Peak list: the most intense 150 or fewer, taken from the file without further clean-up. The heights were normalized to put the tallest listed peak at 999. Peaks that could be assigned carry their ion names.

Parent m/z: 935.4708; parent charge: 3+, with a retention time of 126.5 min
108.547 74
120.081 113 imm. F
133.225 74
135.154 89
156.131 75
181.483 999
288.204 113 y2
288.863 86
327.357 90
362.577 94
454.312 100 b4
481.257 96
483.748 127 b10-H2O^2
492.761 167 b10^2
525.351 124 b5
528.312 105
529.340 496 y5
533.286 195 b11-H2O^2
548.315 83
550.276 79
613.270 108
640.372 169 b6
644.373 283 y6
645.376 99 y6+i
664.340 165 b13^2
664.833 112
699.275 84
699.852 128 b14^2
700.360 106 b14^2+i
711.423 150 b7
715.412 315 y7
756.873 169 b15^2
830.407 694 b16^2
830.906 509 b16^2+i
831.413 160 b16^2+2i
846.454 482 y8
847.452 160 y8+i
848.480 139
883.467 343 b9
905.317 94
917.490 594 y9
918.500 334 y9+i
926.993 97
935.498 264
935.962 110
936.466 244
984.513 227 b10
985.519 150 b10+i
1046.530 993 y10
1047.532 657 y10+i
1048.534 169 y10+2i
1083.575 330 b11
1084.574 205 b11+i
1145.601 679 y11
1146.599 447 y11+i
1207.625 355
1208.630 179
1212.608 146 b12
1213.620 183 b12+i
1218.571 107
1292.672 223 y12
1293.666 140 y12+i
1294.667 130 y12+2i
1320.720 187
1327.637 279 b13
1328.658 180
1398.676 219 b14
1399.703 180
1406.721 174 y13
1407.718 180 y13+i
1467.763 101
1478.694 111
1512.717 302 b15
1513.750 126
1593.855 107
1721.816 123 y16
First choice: RLALADAGDTVEDANFVEAMADAGILR, 0.99
Elemental formula: C119H194N34O42S
Theoretical neutral mass: 2803.3811 Da
Error: +3.4 ppm
Share of listed intensity explained: 72%
Bond coverage: 19 of 26
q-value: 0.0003
Measured neutral mass: 2803.391 Da
Order not fixed by the main ion series: R1-L4, G8-D9, A23-I25, L26-R27

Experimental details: Source organism: Homo sapiens. The sample: strain: HEK293T; material: cells; genotype: overexpression of FLAG-tagged LARS; extract: anti-FLAG affinity purification, in-gel digest of LARS band. Enzyme used for proteolysis: trypsin. Measurements were performed with Orbitrap Eclipse as the instrument.